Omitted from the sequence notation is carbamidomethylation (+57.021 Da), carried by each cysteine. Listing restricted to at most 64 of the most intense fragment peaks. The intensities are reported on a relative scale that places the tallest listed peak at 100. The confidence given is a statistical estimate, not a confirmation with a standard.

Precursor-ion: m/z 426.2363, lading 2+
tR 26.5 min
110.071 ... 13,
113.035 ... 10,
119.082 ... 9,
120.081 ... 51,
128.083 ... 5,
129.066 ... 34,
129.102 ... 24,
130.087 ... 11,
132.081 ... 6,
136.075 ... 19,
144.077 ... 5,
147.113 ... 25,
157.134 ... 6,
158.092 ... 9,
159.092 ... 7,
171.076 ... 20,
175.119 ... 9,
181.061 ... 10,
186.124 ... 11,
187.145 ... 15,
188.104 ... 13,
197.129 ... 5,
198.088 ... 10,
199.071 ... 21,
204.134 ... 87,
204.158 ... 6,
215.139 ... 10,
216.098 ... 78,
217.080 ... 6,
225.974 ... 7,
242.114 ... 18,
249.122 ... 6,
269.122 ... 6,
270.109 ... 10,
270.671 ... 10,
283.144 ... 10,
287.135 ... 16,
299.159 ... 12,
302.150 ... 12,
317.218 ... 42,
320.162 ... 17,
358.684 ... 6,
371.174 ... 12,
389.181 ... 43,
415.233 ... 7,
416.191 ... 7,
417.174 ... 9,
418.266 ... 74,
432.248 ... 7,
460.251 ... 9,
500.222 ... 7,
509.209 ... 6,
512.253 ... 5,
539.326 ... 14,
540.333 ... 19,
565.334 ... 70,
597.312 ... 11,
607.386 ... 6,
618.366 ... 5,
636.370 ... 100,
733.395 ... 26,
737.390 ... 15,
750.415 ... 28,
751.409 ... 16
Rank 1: TNAFTIGK (near certain, 99%)
Modified residues: none
Chemical formula: C38H62N10O12
Monoisotopic mass: 850.4549 Da
Mass error: +3.7 ppm
Explained intensity: 66%
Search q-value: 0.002
Termini: one end was not made by the enzyme
Annotation: 120.081 [immonium F], 129.102 [y1-H2O], 130.087 [y1-NH3], 147.113 [y1], 186.124 [y2-H2O], 187.145 [internal TI-CO], 188.104 [a2], 197.129 [internal TI-H2O], 198.088 [b2-H2O], 199.071 [b2-NH3], 204.134 [y2], 215.139 [internal TI], 216.098 [b2], 249.122 [internal FT], 269.122 [b3-H2O], 270.109 [b3-NH3], 287.135 [b3], 302.150 [internal AFT-H2O], 317.218 [y3], 320.162 [internal AFT], 416.191 [b4-H2O], 417.174 [b4-NH3], 418.266 [y4], 565.334 [y5], 618.366 [y6-H2O], 636.370 [y6], 733.395 [y7-NH3], 750.415 [y7]

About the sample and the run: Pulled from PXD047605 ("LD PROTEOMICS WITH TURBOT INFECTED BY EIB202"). Sample organism: Scophthalmus maximus. The sample: material: liver lipid droplets; time: 48 hours post-injection; treatment: PBS injection (control). The proteins underwent trypsin digestion. MS/MS on Q Exactive HF, fragmentation by HCD.